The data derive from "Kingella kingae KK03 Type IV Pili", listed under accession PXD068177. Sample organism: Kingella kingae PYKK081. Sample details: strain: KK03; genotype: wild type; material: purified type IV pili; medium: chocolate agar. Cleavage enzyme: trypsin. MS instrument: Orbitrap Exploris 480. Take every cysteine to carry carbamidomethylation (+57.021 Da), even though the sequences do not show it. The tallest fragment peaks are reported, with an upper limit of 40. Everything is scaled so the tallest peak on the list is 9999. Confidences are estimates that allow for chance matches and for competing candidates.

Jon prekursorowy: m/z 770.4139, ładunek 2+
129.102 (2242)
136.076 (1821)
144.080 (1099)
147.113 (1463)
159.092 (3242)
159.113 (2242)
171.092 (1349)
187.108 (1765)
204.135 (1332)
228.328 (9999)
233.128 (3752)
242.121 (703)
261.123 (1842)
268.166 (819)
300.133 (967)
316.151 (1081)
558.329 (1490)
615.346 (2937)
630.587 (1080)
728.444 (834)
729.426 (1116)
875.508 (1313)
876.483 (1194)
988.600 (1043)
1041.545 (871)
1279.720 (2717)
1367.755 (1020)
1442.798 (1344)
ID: PYGSFLFLGPTGVGK
Conf.: secure, 99%
Modified residues: none | Monoisotopic mass: 1538.8133 Da | Intensity explained: 53% | Taxon: Kingella kingae | Order taken from the database: G3-F5, P10-V13
Annotation:
129.102 (2242) y1-H2O
136.076 (1821) imm Y
144.080 (1099) n/a
147.113 (1463) y1
159.092 (3242) n/a
159.113 (2242) n/a
171.092 (1349) n/a
187.108 (1765) y2-NH3
204.135 (1332) y2
228.328 (9999) n/a
233.128 (3752) a2
242.121 (703) n/a
261.123 (1842) b2
268.166 (819) internal LGP
300.133 (967) b3-H2O
316.151 (1081) n/a
558.329 (1490) y6
615.346 (2937) y7
630.587 (1080) n/a
728.444 (834) y8
729.426 (1116) n/a
875.508 (1313) y9
876.483 (1194) n/a
988.600 (1043) y10
1041.545 (871) n/a
1279.720 (2717) y13
1367.755 (1020) n/a
1442.798 (1344) y14